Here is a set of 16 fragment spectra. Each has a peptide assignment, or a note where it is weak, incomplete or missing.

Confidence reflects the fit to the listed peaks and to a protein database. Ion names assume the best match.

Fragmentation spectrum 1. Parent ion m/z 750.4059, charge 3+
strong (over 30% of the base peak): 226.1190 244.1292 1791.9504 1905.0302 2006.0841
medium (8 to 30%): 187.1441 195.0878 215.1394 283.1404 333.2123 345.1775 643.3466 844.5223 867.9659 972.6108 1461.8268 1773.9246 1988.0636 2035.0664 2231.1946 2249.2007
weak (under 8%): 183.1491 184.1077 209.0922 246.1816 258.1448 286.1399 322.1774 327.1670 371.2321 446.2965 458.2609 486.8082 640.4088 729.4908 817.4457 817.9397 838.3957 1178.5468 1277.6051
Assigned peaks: 2249.2007 is precursor; 643.3466 is b7; 867.9659 is y15^2+; 371.2321 is b4; 838.3957 is b9-NH3
Matches:
* ISIGGSQPDEKLLTKSN(deam)VFSK, 0.40
* TLGTGDFENVKDGLLISVKDK, 0.10
* another sequence or form, 0.50

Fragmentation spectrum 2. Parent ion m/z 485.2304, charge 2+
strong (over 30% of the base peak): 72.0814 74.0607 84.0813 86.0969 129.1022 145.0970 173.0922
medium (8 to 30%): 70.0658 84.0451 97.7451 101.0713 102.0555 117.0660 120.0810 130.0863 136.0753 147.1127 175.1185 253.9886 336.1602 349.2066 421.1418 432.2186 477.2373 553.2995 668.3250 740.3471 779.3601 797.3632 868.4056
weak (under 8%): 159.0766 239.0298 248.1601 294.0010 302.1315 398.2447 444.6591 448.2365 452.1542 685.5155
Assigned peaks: 145.0970 is a2; 173.0922 is b2; 84.0813 is Imm-K-NH3; 129.1022 is y1-H2O; 74.0607 is a1; 668.3250 is y6; 147.1127 is y1; 797.3632 is y7; 102.0555 is Imm-E; 553.2995 is y5; 120.0810 is Imm-F; 84.0451 is Imm-E-H2O; 130.0863 is y1-NH3; 779.3601 is y7-H2O; 868.4056 is y8; 349.2066 is y3; 248.1601 is y2; 302.1315 is b3
Matches:
* TAEN(deam)GFTTK, 0.99
Precursor error: +1.2 ppm; Share of listed intensity explained: 60%; Source protein: beta-N-acetylhexosaminidase (SAMN05444388_102381, A0A1M5J4G6)

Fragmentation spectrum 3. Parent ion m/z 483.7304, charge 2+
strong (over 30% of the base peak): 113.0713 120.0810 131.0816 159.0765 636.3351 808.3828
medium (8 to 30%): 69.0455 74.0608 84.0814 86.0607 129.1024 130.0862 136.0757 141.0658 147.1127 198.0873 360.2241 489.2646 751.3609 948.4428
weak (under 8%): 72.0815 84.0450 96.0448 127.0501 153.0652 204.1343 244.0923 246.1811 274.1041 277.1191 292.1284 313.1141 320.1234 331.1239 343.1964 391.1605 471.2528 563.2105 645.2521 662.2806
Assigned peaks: 808.3828 is y7; 131.0816 is a2; 636.3351 is y5; 159.0765 is b2; 120.0810 is Imm-F; 147.1127 is y1; 489.2646 is y4; 74.0608 is Imm-T; 360.2241 is y3; 141.0658 is b2-H2O; 751.3609 is y6; 198.0873 is b3-H2O; 129.1024 is y1-H2O; 130.0862 is y1-NH3; 84.0814 is Imm-K-NH3; 72.0815 is Imm-V; 391.1605 is int(FEN); 246.1811 is y2; 277.1191 is int(FE); 471.2528 is y4-H2O; 313.1141 is b4-H2O; 343.1964 is y3-NH3; 84.0450 is Imm-E-H2O; 320.1234 is int(GDF); 244.0923 is int(EN); 331.1239 is b4; 274.1041 is int(TGD)
Matches:
* GTGDFENVK, 0.99
Precursor error: +0.8 ppm; Share of listed intensity explained: 79%; Source protein: T9SS sorting signal type C domain-containing protein (SAMN05444388_1341, A0A1M5WDX0)

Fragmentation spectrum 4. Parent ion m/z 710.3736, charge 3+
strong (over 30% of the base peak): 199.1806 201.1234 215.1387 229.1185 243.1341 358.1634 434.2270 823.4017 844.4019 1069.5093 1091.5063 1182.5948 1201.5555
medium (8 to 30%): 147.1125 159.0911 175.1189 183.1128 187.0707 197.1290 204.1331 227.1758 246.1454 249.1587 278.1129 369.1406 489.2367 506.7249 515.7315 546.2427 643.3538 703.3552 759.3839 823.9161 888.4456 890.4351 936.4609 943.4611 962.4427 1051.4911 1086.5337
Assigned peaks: 199.1806 is a2; 1091.5063 is y9; 943.4611 is y16-NH3^2+; 147.1125 is y1; 823.9161 is y14^2+; 759.3839 is y13^2+; 227.1758 is b2; 546.2427 is y9^2+; 204.1331 is y2; 962.4427 is y8
Matches:
* IIQQEISLIEKENSE(cam)NGK, 0.15
* IIQQEISLIEKE(cam)NSENGK, 0.15
* IIQQEISLIEK(cam)ENSENGK, 0.10
* another sequence or form, 0.60

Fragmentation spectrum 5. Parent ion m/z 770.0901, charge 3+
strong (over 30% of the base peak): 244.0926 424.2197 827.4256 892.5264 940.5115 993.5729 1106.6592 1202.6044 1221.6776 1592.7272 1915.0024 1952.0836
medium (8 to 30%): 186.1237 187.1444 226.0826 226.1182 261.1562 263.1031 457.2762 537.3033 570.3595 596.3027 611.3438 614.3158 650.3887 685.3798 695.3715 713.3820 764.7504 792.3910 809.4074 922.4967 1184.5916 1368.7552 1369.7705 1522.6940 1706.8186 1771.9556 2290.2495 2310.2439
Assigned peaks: 993.5729 is y8; 892.5264 is y7; 827.4256 is b7; 1221.6776 is y10; 1202.6044 is b10; 244.0926 is b2; 940.5115 is b8; 1952.0836 is y16; 424.2197 is y3; 1106.6592 is y9; 809.4074 is b7-H2O; 261.1562 is y2; 922.4967 is b8-H2O; 537.3033 is y4; 650.3887 is y5; 1184.5916 is b10-H2O; 713.3820 is b6; 226.0826 is b2-H2O; 1369.7705 is y11 isotope; 596.3027 is b5-H2O; 1368.7552 is y11; 695.3715 is b6-H2O; 614.3158 is b5; 1771.9556 is b15; 263.1031 is int(FD); 457.2762 is int(ITGK(cam)); 611.3438 is y10^2+
Matches:
* ENIKEVNIFDITGK(cam)LIYNK, 0.75
* another sequence or form, 0.25

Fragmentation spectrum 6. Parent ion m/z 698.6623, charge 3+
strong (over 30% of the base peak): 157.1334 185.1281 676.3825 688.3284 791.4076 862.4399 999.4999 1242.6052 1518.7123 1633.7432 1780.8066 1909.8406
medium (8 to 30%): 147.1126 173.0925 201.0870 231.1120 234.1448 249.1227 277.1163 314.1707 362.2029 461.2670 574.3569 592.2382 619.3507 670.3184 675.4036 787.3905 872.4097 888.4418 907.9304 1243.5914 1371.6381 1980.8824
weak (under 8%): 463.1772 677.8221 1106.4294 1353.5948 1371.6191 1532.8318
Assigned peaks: 999.4999 is y8; 862.4399 is y7; 157.1334 is a2; 1242.6052 is y10; 1780.8066 is y14; 1633.7432 is y13; 185.1281 is b2; 1909.8406 is y15; 1518.7123 is y12; 791.4076 is y6; 619.3507 is y5; 1980.8824 is y16; 1371.6381 is y11; 314.1707 is b3; 173.0925 is int(AE-CO); 201.0870 is int(AE); 249.1227 is int(EF-CO); 277.1163 is int(EF)
Matches:
* LAEFDFEGWHAD(cam)PYIAR, 0.55
* another sequence or form, 0.45

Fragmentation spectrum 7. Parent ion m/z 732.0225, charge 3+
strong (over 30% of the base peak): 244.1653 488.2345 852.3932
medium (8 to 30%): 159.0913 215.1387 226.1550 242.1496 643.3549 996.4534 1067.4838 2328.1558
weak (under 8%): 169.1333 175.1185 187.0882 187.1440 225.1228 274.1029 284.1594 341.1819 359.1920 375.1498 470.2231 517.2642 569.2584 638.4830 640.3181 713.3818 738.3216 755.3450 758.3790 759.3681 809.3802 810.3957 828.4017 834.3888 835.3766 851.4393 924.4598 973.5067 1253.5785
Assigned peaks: 852.3932 is y8; 159.0913 is Imm-W; 996.4534 is y10; 1067.4838 is y11; 242.1496 is b2; 755.3450 is y7; 640.3181 is y6; 1253.5785 is y12; 924.4598 is b8-NH3; 470.2231 is y9^2+; 810.3957 is b7-H2O; 225.1228 is b2-NH3; 835.3766 is y8-NH3; 738.3216 is y7-NH3; 828.4017 is b7
Matches:
* LQLNEETIWAGSPN(deam)GNAHNK, 0.85
* another sequence or form, 0.15
Precursor error: +0.3 ppm; Share of listed intensity explained: 35%; Source protein: Candidate alpha-L-fucosidase Glycoside hydrolase family 95 (Fjoh_4083, A5FCI4)

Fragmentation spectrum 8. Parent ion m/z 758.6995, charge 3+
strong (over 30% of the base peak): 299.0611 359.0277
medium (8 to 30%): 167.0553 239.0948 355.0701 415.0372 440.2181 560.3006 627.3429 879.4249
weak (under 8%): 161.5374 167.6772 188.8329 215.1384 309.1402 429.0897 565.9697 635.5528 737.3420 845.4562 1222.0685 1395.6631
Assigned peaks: 440.2181 is b7^2+; 879.4249 is b7; 627.3429 is b5; 560.3006 is y5; 845.4562 is y7
Matches:
* RLEEVHDPSYDSWVINEGK via the M+1 peak, 0.60
* another sequence or form, 0.40

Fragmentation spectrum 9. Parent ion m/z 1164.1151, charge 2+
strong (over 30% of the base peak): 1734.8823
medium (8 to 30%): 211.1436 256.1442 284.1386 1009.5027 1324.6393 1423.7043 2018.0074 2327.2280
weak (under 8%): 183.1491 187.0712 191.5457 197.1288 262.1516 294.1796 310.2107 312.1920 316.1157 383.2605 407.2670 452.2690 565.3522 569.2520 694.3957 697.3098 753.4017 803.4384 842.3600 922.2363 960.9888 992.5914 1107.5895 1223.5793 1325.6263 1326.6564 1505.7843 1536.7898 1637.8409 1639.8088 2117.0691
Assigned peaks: 2018.0074 is y17; 211.1436 is b2; 1009.5027 is y17^2+; 183.1491 is a2; 310.2107 is b3; 2117.0691 is y18; 1107.5895 is y19^2+
Matches:
* IPVVTDADYVSFKQYLKANK(fo), 0.20
* IPVVTDADYVS(fo)FKQYLKANK, 0.10
* IPVVT(fo)DADYVSFKQYLKANK, 0.10
* another sequence or form, 0.60

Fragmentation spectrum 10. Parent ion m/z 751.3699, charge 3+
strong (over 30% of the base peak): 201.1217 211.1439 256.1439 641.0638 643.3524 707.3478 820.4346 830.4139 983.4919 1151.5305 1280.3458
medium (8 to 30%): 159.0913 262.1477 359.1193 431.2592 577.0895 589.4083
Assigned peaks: 707.3478 is y6; 643.3524 is y6-CH4SO; 983.4919 is y8; 820.4346 is y7; 201.1217 is a2; 1151.5305 is b9-H2O; 159.0913 is Imm-W
Matches:
* DLNKDYWFSVYLNSIM(ox)AR via the M+1 peak, 0.60
* another sequence or form, 0.40

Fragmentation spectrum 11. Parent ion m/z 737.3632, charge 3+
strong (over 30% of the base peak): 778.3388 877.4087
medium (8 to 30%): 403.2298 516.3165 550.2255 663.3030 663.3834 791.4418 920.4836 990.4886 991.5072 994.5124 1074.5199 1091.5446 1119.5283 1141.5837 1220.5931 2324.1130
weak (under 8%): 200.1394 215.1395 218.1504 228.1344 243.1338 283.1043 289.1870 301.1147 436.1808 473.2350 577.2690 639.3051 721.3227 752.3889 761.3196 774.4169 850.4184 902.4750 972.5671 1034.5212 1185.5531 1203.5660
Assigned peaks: 1091.5446 is y9; 1119.5283 is b9; 1074.5199 is y9-NH3; 215.1395 is b2
Matches:
* LTKDTYYYANSMQTAQRR, 0.25
* SVVEPGDFEVM(ox)VGGNSTDLLK via the M+1 peak, 0.10
* another sequence or form, 0.65

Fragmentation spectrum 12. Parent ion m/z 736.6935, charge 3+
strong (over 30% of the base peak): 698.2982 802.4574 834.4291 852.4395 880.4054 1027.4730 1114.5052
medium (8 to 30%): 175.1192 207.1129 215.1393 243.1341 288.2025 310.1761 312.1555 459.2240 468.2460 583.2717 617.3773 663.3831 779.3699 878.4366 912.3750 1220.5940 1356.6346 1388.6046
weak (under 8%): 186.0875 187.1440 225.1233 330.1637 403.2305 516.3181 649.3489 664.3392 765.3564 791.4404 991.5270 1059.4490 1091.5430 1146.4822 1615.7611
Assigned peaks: none made
Matches: none found

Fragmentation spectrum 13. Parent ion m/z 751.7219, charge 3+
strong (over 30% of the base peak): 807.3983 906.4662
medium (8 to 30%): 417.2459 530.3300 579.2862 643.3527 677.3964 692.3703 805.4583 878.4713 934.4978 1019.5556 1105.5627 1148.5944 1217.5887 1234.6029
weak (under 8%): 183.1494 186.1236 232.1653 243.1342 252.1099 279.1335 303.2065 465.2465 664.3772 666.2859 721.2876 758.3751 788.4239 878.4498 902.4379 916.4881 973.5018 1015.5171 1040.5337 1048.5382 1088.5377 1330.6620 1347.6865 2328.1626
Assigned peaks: 1019.5556 is y18^2+; 1148.5944 is y10; 1015.5171 is b9-H2O
Matches:
* VDIDGRLYTAQELSAMTLQK via the M+1 peak, 0.45
* VDIDGRLYTAQELSAMTLQ(deam)K, 0.10
* another sequence or form, 0.45

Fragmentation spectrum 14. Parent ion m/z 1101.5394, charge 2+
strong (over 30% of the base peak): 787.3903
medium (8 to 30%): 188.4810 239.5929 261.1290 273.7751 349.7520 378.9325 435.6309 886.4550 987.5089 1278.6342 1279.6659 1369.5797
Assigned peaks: 787.3903 is y7; 987.5089 is y9; 886.4550 is y8; 1278.6342 is y11
Matches:
* DAANPIDNLYQTVPSN(deam)DVVR, 0.55
* another sequence or form, 0.45

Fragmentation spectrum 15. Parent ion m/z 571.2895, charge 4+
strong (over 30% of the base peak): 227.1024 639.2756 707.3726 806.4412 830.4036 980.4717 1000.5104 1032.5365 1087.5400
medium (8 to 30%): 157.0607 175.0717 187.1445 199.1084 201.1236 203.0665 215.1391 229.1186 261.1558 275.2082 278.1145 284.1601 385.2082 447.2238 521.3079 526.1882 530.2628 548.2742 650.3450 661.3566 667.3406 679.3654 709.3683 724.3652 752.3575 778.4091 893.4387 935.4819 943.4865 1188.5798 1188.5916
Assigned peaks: 830.4036 is y6; 1087.5400 is y9; 1000.5104 is y8; 639.2756 is b6; 980.4717 is b9; 752.3575 is b7; 526.1882 is b5; 667.3406 is y5; 275.2082 is y2; 1188.5916 is y10; 175.0717 is a2; 943.4865 is y7; 203.0665 is b2; 724.3652 is a7
Matches:
* SDDAHIILDLTSGIYNYDKK via the M+1 peak, 0.99
Share of listed intensity explained: 38%; Source protein: Alpha-1,2-mannosidase, putative (SAMN05444388_105105, A0A1M5NS02)

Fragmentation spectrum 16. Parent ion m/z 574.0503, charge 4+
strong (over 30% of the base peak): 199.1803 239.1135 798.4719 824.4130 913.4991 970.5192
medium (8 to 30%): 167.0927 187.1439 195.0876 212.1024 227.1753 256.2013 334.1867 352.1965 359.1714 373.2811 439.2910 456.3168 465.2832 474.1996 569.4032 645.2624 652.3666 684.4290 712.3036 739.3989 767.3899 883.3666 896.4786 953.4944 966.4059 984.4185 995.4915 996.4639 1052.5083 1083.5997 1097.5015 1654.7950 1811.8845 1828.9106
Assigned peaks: none made
Matches: unknown

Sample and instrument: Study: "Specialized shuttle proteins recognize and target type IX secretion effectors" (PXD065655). organism=Flavobacterium johnsoniae. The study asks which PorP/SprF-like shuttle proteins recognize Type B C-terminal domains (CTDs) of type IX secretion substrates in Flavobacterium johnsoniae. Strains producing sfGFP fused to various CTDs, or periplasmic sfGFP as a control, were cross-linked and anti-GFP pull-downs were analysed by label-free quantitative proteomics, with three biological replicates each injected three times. Proteins were subjected to digestion with trypsin. Measurements were performed with Q Exactive Plus as the instrument. Fragments with a clear isotope pattern were recalculated as singly charged ions.